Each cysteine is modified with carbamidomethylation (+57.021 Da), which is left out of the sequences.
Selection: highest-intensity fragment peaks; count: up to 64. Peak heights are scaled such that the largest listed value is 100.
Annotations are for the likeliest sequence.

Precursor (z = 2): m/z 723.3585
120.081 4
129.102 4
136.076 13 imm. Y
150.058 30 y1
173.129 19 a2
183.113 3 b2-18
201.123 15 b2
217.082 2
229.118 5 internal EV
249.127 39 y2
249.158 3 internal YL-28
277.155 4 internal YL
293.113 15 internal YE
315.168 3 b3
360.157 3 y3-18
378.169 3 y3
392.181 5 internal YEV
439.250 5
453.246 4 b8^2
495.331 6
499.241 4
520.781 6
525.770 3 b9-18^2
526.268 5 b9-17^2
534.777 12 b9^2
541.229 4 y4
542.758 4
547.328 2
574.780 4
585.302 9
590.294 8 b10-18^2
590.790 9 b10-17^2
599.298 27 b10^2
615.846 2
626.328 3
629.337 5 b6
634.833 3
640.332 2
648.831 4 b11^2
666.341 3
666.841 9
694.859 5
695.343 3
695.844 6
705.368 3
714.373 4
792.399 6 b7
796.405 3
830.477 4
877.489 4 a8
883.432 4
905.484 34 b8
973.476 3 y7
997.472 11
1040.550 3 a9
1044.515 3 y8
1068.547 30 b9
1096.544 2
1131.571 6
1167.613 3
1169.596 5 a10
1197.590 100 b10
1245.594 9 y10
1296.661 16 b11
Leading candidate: SLNSARYLYEVM
Match confidence: secure
Calculated monoisotopic mass: 1444.7021 Da; Precursor error: +0.3 ppm; Backbone bonds with an ion: 10 of 11

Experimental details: Recorded for this sample: run type: standard. For these spectra the fragmentation method was HCD. These are synthetic peptides, not a digest.